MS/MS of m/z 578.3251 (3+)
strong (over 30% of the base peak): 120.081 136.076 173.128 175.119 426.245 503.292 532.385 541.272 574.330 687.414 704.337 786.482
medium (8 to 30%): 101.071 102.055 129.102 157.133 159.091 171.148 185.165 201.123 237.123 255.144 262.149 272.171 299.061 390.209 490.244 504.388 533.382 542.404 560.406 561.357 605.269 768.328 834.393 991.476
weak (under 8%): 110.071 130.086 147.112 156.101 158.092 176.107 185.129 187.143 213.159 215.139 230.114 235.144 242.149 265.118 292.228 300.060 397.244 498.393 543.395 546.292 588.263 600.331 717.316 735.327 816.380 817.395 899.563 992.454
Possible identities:
* FTQGATEVLVLALQSR, probability 0.99
Modified residues: none
Chemical formula: C77H129N21O24
Theoretical neutral mass: 1731.9519 Da
Error: +0.9 ppm
Matched intensity: 34%
Cleavages seen: 9 of 15
Source protein: Actin filament-associated protein 1-like 1 (AFAP1L1, Q8TED9)
Residues: 286-301
Protein's organism: Homo sapiens
Precursor neutral mass: 1731.953 Da
Peak assignments:
101.071: imm(Q)
102.055: imm(E)
120.081: imm(F)
158.092: y1-17
175.119: y1
230.114: int. GAT
262.149: y2
390.209: y3
503.292: y4
574.330: y5
687.414: y6
717.316: b7-18
735.327: b7
786.482: y7
816.380: b8-18
834.393: b8
899.563: y8

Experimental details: The sample originates from Homo sapiens. Sample details: strain: primary human umbilical vein endothelial cells (HUVEC); material: cells; extract: nuclear protein fraction; treatment: untreated control; method: Q Exactive, data-dependent label-free. Enzyme: trypsin. Fragmentation by HCD.